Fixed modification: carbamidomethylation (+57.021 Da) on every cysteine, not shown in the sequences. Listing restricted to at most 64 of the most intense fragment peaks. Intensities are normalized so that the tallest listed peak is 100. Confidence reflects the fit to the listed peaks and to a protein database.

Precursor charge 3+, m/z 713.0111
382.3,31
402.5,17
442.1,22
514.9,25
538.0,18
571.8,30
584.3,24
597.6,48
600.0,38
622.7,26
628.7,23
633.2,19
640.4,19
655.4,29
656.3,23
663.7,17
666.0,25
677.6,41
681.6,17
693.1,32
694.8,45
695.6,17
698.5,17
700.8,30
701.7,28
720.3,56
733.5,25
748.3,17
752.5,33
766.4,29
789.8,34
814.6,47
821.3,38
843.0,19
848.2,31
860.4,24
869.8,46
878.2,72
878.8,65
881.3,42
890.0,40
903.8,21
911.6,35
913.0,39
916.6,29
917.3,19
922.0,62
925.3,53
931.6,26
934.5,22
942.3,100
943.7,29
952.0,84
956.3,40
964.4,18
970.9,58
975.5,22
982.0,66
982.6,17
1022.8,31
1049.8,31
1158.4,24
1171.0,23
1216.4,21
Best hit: LYVGNYDFWMQSSQLASK
Match confidence: highly likely
Modifications: none; Calculated mass: 2135.9986 Da; Precursor error: +6.0 ppm; Bond coverage: 7 of 17; Protein: ATPase subunit of ABC transporter with duplicated ATPase domains (C8U37_1239, A0A2T5IBQ4); Position in protein: 232-249; Protein's organism: Trichococcus patagoniensis
Annotated peaks: 633.2: y6, 720.3: y7, 848.2: y8, 881.3: y15++, 1158.4: b9, 860.4: b14++, 917.3: b15++

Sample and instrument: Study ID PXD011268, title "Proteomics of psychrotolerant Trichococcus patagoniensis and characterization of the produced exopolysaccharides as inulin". Sample: Trichococcus patagoniensis. Sample conditions: strain: DSM 18806T; material: cells; treatment: growth at 30 °C; extract: French press lysate, in-gel tryptic digest; fraction: gel slice b. Cleavage enzyme: trypsin. MS2 spectra: CID, acquired on LTQ Orbitrap. Low-resolution MS/MS; allow 0.5 m/z on fragment masses.